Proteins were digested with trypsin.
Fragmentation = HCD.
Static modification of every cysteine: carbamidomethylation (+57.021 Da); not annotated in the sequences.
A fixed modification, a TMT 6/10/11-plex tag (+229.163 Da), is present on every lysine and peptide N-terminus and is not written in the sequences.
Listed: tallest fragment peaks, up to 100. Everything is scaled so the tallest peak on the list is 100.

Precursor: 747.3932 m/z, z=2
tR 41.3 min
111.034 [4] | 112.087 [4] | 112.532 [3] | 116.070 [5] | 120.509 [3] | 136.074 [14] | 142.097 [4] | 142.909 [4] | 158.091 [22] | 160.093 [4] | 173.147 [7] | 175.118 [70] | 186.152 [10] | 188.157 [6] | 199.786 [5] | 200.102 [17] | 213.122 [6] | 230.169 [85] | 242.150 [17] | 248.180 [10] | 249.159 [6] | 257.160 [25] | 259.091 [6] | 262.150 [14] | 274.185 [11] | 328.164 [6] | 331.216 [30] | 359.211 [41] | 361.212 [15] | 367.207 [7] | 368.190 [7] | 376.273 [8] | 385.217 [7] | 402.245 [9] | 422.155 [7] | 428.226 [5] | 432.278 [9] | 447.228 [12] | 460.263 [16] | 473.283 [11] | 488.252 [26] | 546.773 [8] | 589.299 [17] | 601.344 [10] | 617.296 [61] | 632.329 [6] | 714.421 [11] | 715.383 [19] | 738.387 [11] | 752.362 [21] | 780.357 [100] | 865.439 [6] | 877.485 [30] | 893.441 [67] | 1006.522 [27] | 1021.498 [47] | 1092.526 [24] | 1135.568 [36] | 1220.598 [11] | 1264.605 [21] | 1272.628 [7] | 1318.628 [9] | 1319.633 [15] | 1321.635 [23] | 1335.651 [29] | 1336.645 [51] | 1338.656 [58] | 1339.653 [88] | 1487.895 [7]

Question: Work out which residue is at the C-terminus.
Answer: R (arginine).

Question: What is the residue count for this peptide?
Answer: Length: 10 residues.

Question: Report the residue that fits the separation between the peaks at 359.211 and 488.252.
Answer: The gap amounts to 129.041; the matching residue is glutamate (E) at residue mass 129.043.

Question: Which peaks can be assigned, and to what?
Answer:
  175.118 y1 +R
  274.185 y2 +V
  402.245 y3 +Q
  473.283 y4 +A
  601.344 y5 +Q
  714.421 y6 +L
  877.485 y7 +Y
  1006.522 y8 +E
  1135.568 y9 +E
  359.211 b1 +E
  488.252 b2 +E
  617.296 b3 +E
  780.357 b4 +Y
  893.441 b5 +L
  1021.498 b6 +Q
  1092.526 b7 +A
  1220.598 b8 +Q
  158.091 y1-NH3
  257.160 y2-NH3
  385.217 y3-NH3
  331.216 a1
  460.263 a2
  589.299 a3
  752.362 a4
  738.387 parent-H2O^2
  200.102 QA internal
  242.150 LQ internal
  259.091 EE internal
  422.155 EEY internal
  112.087 R-NH3 immonium
  136.074 Y immonium
  230.169 whole tag

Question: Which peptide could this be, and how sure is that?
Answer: EEEYLQAQVR (0.99)

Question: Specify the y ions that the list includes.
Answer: y1, y2, y3, y4, y5, y6, y7, y8 and y9.